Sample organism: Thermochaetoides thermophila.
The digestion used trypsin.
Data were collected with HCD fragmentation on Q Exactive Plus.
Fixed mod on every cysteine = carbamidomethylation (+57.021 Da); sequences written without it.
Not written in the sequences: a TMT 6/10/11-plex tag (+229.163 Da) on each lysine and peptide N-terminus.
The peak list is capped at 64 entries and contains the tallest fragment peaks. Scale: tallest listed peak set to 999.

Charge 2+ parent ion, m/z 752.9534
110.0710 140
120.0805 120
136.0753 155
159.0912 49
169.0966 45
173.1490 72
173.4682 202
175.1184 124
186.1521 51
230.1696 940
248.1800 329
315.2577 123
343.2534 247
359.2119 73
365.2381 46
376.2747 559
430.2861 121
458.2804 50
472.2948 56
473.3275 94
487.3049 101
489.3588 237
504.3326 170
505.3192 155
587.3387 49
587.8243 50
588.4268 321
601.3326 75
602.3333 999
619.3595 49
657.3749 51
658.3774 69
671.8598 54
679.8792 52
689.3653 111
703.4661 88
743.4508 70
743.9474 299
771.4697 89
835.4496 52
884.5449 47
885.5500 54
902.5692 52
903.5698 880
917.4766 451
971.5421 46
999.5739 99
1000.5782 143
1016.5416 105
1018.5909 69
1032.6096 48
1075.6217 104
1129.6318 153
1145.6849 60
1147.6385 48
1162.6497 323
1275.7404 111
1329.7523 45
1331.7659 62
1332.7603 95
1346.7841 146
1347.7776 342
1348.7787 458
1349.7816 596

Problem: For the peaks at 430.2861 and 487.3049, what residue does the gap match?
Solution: A difference of 57.0188 is observed; it matches glycine (G), residue mass 57.0215.

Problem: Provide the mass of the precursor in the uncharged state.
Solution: Taking the proton mass 1.00728 off the m/z and then multiplying by 2 gives 1503.892 Da.

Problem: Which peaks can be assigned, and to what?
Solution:
230.1696 tag ion
315.2577 a1
343.2534 b1
376.2747 y1
430.2861 b2
487.3049 b3
489.3588 y2
588.4268 y3
602.3333 b4
689.3653 b5
743.9474 p-H2O²⁺
903.5698 y6
917.4766 b7
1000.5782 y7-H2O
1016.5416 b8
1018.5909 y7
1075.6217 y8
1129.6318 b9
1162.6497 y9

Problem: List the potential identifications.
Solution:
* LSGN[+0.9840]SIDVLK [99%]

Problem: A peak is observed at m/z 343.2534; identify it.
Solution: m/z 343.2534 = b1; the first residue (L), charge 1+.

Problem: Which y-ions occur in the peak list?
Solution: y1, y2, y3, y6, y7, y8 and y9.

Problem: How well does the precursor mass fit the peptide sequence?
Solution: theoretical_mz=752.9530; error=+0.6 ppm.

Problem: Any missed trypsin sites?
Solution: Missed cleavages: none.